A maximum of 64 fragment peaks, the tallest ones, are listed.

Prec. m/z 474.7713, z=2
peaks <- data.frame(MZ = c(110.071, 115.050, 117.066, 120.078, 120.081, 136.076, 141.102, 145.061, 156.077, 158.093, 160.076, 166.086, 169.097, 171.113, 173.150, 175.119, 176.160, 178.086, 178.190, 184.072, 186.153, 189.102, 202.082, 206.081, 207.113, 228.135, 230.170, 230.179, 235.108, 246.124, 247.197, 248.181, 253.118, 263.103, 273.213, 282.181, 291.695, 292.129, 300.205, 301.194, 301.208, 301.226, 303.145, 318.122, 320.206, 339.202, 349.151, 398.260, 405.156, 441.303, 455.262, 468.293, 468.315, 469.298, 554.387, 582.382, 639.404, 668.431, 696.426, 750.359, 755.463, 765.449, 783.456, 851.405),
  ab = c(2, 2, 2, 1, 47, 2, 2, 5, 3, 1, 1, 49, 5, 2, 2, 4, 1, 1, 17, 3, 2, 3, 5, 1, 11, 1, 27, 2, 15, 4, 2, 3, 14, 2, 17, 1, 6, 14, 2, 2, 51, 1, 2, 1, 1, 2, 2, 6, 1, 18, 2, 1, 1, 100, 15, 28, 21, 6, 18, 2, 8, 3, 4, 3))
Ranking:
- (tmt)-APALGGSF, probability 99%
Mods: a TMT 6/10/11-plex tag on the N-terminus | Elemental formula: C41[13C]4H70N9[15N]O12 | Calculated mass: 947.5279 Da | Explained intensity: 85%
Peak identities: GG internal = 115.050, GS-CO internal = 117.066, imm F = 120.081, PA-CO internal = 141.102, GS internal = 145.061, y1 = 166.086, PA internal = 169.097, LG internal = 171.113, GGS-H2O internal = 184.072, GGS internal = 202.082, LGG internal = 228.135, cleaved tag = 230.170, y2-H2O = 235.108, y2 = 253.118, a1 = 273.213, PAL internal = 282.181, y3-H2O = 292.129, b1 = 301.208, PALG internal = 339.202, y4-H2O = 349.151, b2 = 398.260, a3 = 441.303, b3 = 469.298, a4 = 554.387, b4 = 582.382, b5 = 639.404, a6 = 668.431, b6 = 696.426, a7 = 755.463, b7-H2O = 765.449, b7 = 783.456

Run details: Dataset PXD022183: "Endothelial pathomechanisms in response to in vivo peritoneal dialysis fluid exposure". The sample was taken from Homo sapiens. Cleaved with trypsin. Data were collected with HCD fragmentation on Q Exactive.